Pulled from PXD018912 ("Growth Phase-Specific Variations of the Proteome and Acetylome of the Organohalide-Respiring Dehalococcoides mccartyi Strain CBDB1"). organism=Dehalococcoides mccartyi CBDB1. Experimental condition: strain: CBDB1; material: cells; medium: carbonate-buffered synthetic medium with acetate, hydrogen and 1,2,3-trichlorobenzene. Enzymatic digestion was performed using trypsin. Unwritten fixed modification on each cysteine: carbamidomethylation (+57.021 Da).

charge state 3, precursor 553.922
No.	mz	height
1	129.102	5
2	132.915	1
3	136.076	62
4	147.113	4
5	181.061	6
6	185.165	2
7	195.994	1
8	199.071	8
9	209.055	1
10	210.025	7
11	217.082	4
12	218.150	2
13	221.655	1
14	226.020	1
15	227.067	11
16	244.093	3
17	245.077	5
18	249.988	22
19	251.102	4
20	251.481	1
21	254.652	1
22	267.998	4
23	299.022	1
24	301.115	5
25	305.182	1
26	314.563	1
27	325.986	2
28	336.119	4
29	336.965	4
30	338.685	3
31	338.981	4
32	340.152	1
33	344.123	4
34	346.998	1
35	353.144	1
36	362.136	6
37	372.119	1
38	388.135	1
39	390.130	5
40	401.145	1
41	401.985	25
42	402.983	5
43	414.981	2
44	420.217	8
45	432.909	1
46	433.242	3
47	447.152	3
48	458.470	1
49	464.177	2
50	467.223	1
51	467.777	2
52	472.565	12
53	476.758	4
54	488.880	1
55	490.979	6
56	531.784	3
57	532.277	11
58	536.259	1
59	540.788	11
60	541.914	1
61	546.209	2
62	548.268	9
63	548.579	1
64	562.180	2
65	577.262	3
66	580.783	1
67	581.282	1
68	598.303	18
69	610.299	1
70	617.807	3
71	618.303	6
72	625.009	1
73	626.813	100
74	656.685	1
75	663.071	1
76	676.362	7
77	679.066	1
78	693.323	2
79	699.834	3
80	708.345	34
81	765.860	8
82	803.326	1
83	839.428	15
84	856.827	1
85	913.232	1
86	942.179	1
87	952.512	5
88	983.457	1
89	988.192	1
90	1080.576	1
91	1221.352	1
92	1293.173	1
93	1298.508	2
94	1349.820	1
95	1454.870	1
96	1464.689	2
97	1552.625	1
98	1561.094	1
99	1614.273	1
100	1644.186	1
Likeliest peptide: EDYGDQIYKDQSAK (firm)
Modifications: none
Formula: C71H106N18O28
Protein's organism: Dehalococcoides mccartyi
Stretches of unproven order: none
Peak labels:
* 129.102 = y1-H2O
* 136.076 = Y immonium
* 147.113 = y1
* 217.082 = a2
* 218.150 = y2
* 227.067 = b2-H2O
* 244.093 = int. DQ
* 245.077 = b2
* 301.115 = int. GDQ
* 305.182 = y3
* 336.119 = int. DYG
* 338.685 = y6^2+
* 390.130 = b3-H2O
* 420.217 = y7^2+
* 433.242 = y4
* 447.152 = b4-H2O
* 464.177 = int. YGDQ
* 472.565 = y12^3+
* 476.758 = y8^2+
* 531.784 = y9-H2O^2+
* 532.277 = y9-NH3^2+
* 540.788 = y9^2+
* 548.268 = y5
* 562.180 = b5-H2O
* 598.303 = y10^2+
* 617.807 = y11-H2O^2+
* 618.303 = y11-NH3^2+
* 626.813 = y11^2+
* 676.362 = y6
* 699.834 = y12-NH3^2+
* 708.345 = y12^2+
* 765.860 = y13^2+
* 803.326 = b7-H2O
* 839.428 = y7
* 952.512 = y8
* 1080.576 = y9